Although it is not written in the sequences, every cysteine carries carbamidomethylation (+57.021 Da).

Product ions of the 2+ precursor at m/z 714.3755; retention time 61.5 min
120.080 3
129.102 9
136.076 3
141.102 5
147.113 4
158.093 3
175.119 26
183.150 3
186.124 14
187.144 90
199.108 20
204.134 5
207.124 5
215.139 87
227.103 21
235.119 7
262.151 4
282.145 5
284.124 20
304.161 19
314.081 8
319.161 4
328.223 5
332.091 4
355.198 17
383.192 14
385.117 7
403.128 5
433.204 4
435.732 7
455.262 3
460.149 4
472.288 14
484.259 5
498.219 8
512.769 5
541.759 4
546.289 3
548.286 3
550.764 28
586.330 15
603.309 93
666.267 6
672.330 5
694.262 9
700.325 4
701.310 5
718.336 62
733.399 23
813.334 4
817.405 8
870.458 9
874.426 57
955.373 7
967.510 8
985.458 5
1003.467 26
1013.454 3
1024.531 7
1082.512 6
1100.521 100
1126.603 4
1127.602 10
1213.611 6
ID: TLIPEGVN[Deamidated]GIEER (confidence 0.99)
Mods: deamidation on N8 | Theoretical neutral mass: 1426.7304 Da | Precursor error: +4.3 ppm | Explained intensity: 74% | Backbone bonds with an ion: 11 of 12 | Precursor neutral mass: 1426.736 Da
Fragment assignments:
120.080 3 unassigned
129.102 9 unassigned
136.076 3 unassigned
141.102 5 unassigned
147.113 4 unassigned
158.093 3 y(1)-NH3
175.119 26 y(1)
183.150 3 unassigned
186.124 14 unassigned
187.144 90 a(2)
199.108 20 internal PE-CO
204.134 5 unassigned
207.124 5 unassigned
215.139 87 b(2)
227.103 21 internal PE
235.119 7 unassigned
262.151 4 unassigned
282.145 5 unassigned
284.124 20 internal PEG
304.161 19 y(2)
314.081 8 unassigned
319.161 4 unassigned
328.223 5 b(3)
332.091 4 unassigned
355.198 17 unassigned
383.192 14 internal PEGV
385.117 7 unassigned
403.128 5 unassigned
433.204 4 y(3)
435.732 7 unassigned
455.262 3 unassigned
460.149 4 unassigned
472.288 14 unassigned
484.259 5 unassigned
498.219 8 internal PEGVN[Deamidated]
512.769 5 unassigned
541.759 4 y(10)-H2O²⁺
546.289 3 y(4)
548.286 3 unassigned
550.764 28 y(10)²⁺
586.330 15 unassigned
603.309 93 y(5)
666.267 6 unassigned
672.330 5 unassigned
694.262 9 unassigned
700.325 4 y(6)-H2O
701.310 5 y(6)-NH3
718.336 62 y(6)
733.399 23 unassigned
813.334 4 unassigned
817.405 8 y(7)
870.458 9 unassigned
874.426 57 y(8)
955.373 7 unassigned
967.510 8 unassigned
985.458 5 y(9)-H2O
1003.467 26 y(9)
1013.454 3 unassigned
1024.531 7 unassigned
1082.512 6 y(10)-H2O
1100.521 100 y(10)
1126.603 4 unassigned
1127.602 10 unassigned
1213.611 6 y(11)

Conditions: Sample source (organism): Homo sapiens. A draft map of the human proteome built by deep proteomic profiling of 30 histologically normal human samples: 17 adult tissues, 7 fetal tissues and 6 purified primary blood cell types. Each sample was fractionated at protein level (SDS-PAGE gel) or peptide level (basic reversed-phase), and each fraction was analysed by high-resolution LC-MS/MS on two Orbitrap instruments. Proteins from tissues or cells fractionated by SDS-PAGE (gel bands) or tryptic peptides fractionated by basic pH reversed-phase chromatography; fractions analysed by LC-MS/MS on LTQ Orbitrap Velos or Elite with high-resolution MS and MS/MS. Frag. method: HCD.